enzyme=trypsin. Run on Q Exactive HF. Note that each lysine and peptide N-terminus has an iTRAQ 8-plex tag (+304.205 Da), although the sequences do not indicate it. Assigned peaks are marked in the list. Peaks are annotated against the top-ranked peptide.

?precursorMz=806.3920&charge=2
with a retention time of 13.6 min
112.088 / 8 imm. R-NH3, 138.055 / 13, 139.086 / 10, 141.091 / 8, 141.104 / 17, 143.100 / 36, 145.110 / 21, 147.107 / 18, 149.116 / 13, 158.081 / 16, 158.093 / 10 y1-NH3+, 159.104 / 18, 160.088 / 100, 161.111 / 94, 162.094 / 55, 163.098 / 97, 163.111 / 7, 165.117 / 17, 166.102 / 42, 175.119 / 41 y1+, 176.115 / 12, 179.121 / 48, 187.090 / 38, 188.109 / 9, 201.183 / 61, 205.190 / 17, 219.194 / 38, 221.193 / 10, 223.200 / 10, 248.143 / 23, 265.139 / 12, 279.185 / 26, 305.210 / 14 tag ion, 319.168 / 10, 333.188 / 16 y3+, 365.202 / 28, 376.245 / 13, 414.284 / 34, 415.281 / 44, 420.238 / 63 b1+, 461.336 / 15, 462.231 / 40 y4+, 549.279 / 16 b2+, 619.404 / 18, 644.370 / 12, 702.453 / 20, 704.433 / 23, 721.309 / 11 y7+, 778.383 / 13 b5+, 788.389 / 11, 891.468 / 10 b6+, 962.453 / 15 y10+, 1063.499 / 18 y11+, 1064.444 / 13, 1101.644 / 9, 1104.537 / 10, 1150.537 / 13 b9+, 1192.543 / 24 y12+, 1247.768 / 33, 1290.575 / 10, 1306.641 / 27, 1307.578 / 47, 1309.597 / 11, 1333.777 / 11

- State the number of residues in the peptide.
  It contains 13 residues.

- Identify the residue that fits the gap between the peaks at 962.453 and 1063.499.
  Gap 101.046: threonine (T), residue mass 101.048.

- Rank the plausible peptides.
  DETGALSGDEASR, 99%

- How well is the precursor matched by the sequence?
  By calculation the m/z is 806.3918, which means an error of +0.2 ppm.

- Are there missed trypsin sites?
  None present.

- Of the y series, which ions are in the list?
  y1, y3, y4, y7, y10, y11 and y12.

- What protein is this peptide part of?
  Connector enhancer of kinase suppressor of Ras 2a (A0A3Q1F3Y3), residues 349 to 361; the same sequence is also encoded elsewhere (other genes: 1).